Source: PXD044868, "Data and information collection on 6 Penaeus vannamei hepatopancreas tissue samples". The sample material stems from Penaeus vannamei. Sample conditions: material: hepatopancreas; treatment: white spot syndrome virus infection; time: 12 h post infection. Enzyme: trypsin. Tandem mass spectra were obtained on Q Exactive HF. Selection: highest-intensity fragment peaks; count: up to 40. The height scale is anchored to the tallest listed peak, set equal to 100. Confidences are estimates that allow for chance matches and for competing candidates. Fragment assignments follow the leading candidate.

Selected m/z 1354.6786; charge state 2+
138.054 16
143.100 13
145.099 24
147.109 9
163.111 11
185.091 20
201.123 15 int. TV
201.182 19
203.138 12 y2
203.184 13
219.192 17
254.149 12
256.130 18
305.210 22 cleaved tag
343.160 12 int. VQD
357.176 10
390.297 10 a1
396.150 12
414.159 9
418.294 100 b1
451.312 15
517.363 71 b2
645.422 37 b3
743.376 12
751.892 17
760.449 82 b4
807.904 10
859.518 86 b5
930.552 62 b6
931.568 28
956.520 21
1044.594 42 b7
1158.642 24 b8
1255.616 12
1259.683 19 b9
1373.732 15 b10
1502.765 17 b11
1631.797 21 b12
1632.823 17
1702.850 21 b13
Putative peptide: (itraq8)-LVQDVANNTNEEAGDGTTTATVLA
P(correct): 99%
Modified residues: an iTRAQ 8-plex tag on the N-terminus; Formula: C105[13C]7H186N31[15N]O45; Precursor error: -1.1 ppm; Cleavages seen: 14 of 23; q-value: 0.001; Observed mass: 2707.343 Da; Specificity: one end was not made by the enzyme